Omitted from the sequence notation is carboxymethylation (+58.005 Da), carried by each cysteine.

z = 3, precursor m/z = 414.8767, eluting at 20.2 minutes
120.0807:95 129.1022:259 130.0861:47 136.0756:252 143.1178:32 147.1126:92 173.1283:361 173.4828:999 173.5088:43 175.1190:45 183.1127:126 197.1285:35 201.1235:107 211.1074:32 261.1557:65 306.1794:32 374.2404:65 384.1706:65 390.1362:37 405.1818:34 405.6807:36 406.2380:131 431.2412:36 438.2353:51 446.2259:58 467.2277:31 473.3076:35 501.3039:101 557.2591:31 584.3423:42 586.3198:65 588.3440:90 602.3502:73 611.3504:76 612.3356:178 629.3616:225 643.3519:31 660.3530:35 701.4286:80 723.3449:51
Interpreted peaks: Imm-F (120.0807) | y1-H2O+ (129.1022) | y1-NH3+ (130.0861) | Imm-Y (136.0756) | y1+ (147.1126) | b3++ (211.1074) | y3+ (431.2412) | y7-H2O++ (467.2277) | y5+ (723.3449)
Best hit: YKEVYEHFK
Confidence: 90%
Bond coverage: 4 of 8 | Stretches of unproven order: Y1-E3, Y5-E6, H7-F8

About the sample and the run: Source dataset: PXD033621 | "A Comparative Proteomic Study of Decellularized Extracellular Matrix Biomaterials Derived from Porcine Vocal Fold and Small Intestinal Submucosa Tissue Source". Species: Sus scrofa. Sample conditions: material: vocal fold; treatment: decellularized. The digestion used trypsin. The peptides were measured on Orbitrap Fusion.